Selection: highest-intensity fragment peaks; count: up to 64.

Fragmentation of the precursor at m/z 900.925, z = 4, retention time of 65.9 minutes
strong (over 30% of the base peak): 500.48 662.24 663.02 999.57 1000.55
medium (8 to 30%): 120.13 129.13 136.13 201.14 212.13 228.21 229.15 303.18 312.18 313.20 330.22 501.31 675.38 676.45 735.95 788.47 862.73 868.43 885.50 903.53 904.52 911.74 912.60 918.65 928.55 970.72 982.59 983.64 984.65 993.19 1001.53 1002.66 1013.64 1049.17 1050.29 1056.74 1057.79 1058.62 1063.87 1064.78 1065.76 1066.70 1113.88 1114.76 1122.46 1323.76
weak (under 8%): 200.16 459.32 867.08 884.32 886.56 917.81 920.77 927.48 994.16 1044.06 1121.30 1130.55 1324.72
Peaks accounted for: {"y2": 303.18, "y5": 675.38, "y6": 788.47, "y16++": 999.57, "b16++": 911.74, "b17++": 993.19, "b17+++": 662.24, "b18++": 1057.79, "y8-H2O": 982.59, "y9-NH3": 1130.55, "b9-H2O++ or y8++": 500.48, "b8-H2O or y7-H2O": 885.50, "y7 or b8": 903.53, "immonium F": 120.13, "immonium Y": 136.13}
Sequences that fit:
1. ADAQQNKFNKDQQSAFYEILNM[Oxidation]PN[Deamidated]LNEEQR, 50%
2. ADAQQN[Deamidated]KFNKDQQSAFYEILNM[Oxidation]PNLNEEQR, 10%
3. ADAQQ[Deamidated]NKFNKDQQSAFYEILNM[Oxidation]PNLNEEQR, 5%
4. none of these, 35%
Precursor neutral mass: 3599.671 Da

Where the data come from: This sample is of Homo sapiens origin. Immunoprecipitated proteins digested on beads; peptides on PepMap C18 trap and 50 cm PepMap C18 column, 4-32% ACN 90 min gradient; Orbitrap Fusion or Fusion Lumos, HCD fragmentation, ion-trap MS2, data-dependent acquisition. The protease used was trypsin. The spectra were recorded with HCD fragmentation. Low-resolution MS/MS; allow 0.5 m/z on fragment masses.